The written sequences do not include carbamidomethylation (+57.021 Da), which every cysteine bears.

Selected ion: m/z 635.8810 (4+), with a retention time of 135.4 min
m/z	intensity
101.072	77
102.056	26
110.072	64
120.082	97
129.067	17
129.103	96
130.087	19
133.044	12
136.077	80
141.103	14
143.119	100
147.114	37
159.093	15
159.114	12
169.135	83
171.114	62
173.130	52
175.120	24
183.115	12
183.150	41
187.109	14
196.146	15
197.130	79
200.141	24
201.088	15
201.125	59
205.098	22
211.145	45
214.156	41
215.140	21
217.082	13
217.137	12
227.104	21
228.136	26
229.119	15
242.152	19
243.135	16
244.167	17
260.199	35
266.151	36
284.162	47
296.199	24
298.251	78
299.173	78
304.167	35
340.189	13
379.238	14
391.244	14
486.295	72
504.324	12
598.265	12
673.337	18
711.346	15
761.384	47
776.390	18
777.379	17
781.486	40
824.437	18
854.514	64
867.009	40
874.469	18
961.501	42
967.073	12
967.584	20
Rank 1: AVQLPVSIPFHSEILKPVVPELK
Probability: 90%
Modified residues: none
Calculated mass: 2539.4778 Da
Share of listed intensity explained: 45%
Taxon: Candida albicans
Observed mass: 2539.495 Da
Order not fixed by the main ion series: A1-V2, L4-V6, S7-I8, P9-K16, P17-V19, P20-E21
Identified fragments:
147.114,y1
260.199,y2
486.295,y4
781.486,y7
391.244,y7(2+)
867.009,y15(2+)
967.073,y17(2+)
171.114,b2
299.173,b3
129.103,y1-H2O
130.087,y1-NH3
143.119,a2
266.151,PVS-H2O internal
284.162,PVS internal
296.199,PVV internal
340.189,PEL internal
598.265,PFHSE internal
711.346,PFHSEI internal
101.072,imm. Q
102.056,imm. E
110.072,imm. H
120.082,imm. F

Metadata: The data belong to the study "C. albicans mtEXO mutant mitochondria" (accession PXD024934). The material is from Candida albicans. Recorded for this sample: material: isolated mitochondria; extract: FASP trypsin digest. Digestion enzyme: trypsin. Data were collected with HCD fragmentation on LTQ Orbitrap Elite.